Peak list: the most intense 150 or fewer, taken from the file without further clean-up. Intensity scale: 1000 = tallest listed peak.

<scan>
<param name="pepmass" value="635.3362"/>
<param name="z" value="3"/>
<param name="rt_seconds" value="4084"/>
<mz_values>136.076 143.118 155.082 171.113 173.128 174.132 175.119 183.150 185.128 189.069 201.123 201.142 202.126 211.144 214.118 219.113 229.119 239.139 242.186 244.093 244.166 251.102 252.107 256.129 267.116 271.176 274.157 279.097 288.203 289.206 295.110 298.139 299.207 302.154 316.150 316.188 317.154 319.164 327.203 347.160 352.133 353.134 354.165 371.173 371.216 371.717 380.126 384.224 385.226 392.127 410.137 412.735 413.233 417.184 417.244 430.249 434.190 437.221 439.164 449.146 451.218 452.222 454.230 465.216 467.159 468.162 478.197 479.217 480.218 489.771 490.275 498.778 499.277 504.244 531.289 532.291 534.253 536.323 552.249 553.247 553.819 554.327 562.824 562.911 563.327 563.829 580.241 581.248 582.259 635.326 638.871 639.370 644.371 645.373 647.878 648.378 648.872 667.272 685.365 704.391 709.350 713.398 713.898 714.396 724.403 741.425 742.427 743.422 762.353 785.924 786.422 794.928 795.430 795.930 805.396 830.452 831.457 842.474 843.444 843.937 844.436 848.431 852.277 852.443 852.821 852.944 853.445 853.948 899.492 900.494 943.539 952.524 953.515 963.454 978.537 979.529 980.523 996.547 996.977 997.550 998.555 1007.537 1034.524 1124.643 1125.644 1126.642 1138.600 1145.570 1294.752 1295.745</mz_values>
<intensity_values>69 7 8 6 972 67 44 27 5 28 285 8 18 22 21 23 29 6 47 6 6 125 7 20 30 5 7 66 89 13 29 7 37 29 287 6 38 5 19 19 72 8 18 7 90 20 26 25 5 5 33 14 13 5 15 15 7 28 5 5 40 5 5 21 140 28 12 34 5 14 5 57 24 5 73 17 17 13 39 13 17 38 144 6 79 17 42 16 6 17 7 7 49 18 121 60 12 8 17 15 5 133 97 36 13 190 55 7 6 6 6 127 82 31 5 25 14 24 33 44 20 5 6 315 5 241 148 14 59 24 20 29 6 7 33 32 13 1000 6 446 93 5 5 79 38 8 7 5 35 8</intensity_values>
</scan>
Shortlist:
  SLDYMGLKPGTPLNEIR [0.99]
Modifications: none; Formula: C84H138N22O26S; Precursor mass error: -0.3 ppm; Cleavages seen: 15 of 16; From protein: 3-isopropylmalate dehydratase large subunit (leuC, A1B513); Position in protein: 330-346; Neutral mass: 1902.987 Da; Stretches of unproven order: S1-L2
Explained peaks:
- y1+, 175.119
- y2+, 288.203
- y3+, 417.244
- y4+, 531.289
- y5+, 644.371
- y6+, 741.425
- y6++, 371.216
- y7+, 842.474
- y8+, 899.492
- y9+, 996.547
- y9++, 498.778
- y10+, 1124.643
- y10++, 562.824
- y12+, 1294.752
- y12++, 647.878
- y13++, 713.398
- y14++, 794.928
- y15++, 852.443
- b2+, 201.123
- b3+, 316.150
- b4+, 479.217
- b6+, 667.272
- y2-NH3+, 271.176
- y6-NH3+, 724.403
- y7-H2O++, 412.735
- y9-H2O+, 978.537
- y9-H2O++, 489.771
- y10-H2O++, 553.819
- y12-H2O++, 638.871
- y13-H2O++, 704.391
- y14-H2O++, 785.924
- y15-H2O++, 843.444
- y15-NH3++, 843.937
- b3-H2O+, 298.139
- b7-H2O+, 762.353
- b11-H2O+, 1145.570
- a2+, 173.128
- a4+, 451.218
- int. GL-CO, 143.118
- int. PG, 155.082
- int. GL, 171.113
- int. PL-CO, 183.150
- int. MG, 189.069
- int. PL, 211.144
- int. LD, 229.119
- int. LK, 242.186
- int. NE, 244.093
- int. DY-CO, 251.102
- int. PGT, 256.129
- int. YM-CO, 267.116
- int. DY, 279.097
- int. YM, 295.110
- int. GLK, 299.207
- int. MGL, 302.154
- int. YMG, 352.133
- int. KPGT, 384.224
- int. DYM, 410.137
- int. MGLK, 430.249
- int. PLNE, 454.230
- int. YMGL, 465.216
- int. DYMG, 467.159
- immonium Y, 136.076
- a2+ isotope, 174.132
- b2+ isotope, 202.126
- int. DY-CO isotope, 252.107
- y2+ isotope, 289.206
- b3+ isotope, 317.154
- int. YMG isotope, 353.134
- y6++ isotope, 371.717
- int. KPGT isotope, 385.226
- y7-H2O++ isotope, 413.233
- a4+ isotope, 452.222
- int. DYMG isotope, 468.162
- b4+ isotope, 480.218
- y9-H2O++ isotope, 490.275
- y9++ isotope, 499.277
- y4+ isotope, 532.291
- y10++ isotope, 563.327
- y10++ 2nd isotope, 563.829
- y12-H2O++ isotope, 639.370
- y5+ isotope, 645.373
- y12++ isotope, 648.378
- y13++ isotope, 713.898
- y13++ 2nd isotope, 714.396
- y6+ isotope, 742.427
- y14-H2O++ isotope, 786.422
- y14++ isotope, 795.430
- y14++ 2nd isotope, 795.930
- y15-NH3++ isotope, 844.436
- y15++ isotope, 852.944
- y15++ 2nd isotope, 853.445
- y15++ 3rd isotope, 853.948
- y8+ isotope, 900.494
- y9+ isotope, 997.550
- y9+ 2nd isotope, 998.555
- y10+ isotope, 1125.644
- y10+ 2nd isotope, 1126.642
- y12+ isotope, 1295.745

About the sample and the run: Species: Paracoccus denitrificans SD1. Conditions of this sample: material: cells. Protein cleavage by trypsin. Mass spectrometer Orbitrap Exploris 480, fragmentation HCD.